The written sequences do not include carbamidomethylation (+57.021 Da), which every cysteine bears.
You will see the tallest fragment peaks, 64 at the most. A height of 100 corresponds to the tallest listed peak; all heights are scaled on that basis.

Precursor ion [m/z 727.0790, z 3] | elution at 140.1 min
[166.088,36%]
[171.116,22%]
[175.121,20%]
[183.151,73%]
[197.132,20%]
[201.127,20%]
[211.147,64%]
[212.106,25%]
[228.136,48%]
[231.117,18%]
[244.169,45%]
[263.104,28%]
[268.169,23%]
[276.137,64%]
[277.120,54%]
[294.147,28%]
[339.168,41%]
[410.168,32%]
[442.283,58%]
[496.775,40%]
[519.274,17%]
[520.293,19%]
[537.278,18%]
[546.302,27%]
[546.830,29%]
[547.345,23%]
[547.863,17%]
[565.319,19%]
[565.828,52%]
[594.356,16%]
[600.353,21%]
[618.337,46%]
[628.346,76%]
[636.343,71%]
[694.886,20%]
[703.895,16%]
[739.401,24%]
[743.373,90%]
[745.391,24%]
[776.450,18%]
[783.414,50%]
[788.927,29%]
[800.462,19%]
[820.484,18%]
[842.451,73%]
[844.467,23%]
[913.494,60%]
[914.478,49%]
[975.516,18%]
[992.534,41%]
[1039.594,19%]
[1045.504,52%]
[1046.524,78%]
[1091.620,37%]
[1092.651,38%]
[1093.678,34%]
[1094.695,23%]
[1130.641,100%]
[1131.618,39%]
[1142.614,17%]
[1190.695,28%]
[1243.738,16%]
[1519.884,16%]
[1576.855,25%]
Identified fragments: 166.088 y1, 294.147 y2, 197.132 b2, 992.534 b9, 496.775 b9 2+, 1091.620 b10, 546.302 b10 2+, 1190.695 b11, 1576.855 b15, 788.927 b15 2+, 276.137 y2-H2O, 277.120 y2-NH3, 975.516 b9-NH3, 694.886 b13-H2O 2+
Best hit: VPFIHVGNQVVSELGPIVQF
P(correct): 90%
Alternatives: none in contention
Mods: none | Formula: C103H159N25O27 | Monoisotopic mass: 2178.1837 Da | Mass error: +14.4 ppm | Share of listed intensity explained: 20% | From protein: Metaxin-2 (MTX2, O75431) | Protein positions: 72-91 | Organism: Homo sapiens | Precursor neutral mass: 2178.215 Da | Order not fixed by the main ion series: V1-P2, F3-Q9, S12-G15, P16-V18

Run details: Taxonomy: Homo sapiens. Sample conditions: strain: HK-2; material: cells; treatment: sodium oxalate. The digesting enzyme was trypsin. The mass spectrometer used was Q Exactive, with HCD as the fragmentation method.